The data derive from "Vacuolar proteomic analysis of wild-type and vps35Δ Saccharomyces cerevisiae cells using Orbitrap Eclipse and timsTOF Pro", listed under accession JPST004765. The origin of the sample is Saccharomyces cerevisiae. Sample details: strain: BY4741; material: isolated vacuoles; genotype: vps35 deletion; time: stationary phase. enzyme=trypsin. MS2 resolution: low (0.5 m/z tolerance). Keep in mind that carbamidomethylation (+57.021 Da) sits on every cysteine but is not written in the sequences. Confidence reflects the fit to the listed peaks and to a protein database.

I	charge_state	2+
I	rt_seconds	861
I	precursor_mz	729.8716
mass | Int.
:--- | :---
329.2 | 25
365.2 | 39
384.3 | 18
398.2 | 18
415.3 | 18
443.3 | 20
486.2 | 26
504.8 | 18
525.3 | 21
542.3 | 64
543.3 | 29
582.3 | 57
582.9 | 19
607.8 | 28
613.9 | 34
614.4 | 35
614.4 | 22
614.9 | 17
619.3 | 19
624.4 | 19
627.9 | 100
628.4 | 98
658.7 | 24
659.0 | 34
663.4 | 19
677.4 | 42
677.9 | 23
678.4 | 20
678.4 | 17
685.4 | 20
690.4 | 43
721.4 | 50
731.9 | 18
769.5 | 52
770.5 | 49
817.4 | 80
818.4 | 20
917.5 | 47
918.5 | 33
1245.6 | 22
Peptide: TLNNVARPDLCVS
Posterior probability: 0.99
PTMs: only the fixed ones; Elemental formula: C60H103N19O21S; Protein match: Uncharacterized protein YPR063C (YPR063C, Q12160); Residues: 2-14; Precursor neutral mass: 1457.729 Da
Assignments:
ion	m/z
b3	329.2
y3	365.2
a4	415.3
b4	443.3
b5-NH3	525.3
b5	542.3
b5 isotope	543.3
b11 2+	627.9
b12 2+	677.4
y6	690.4
b7	769.5
y8	917.5
y8 isotope	918.5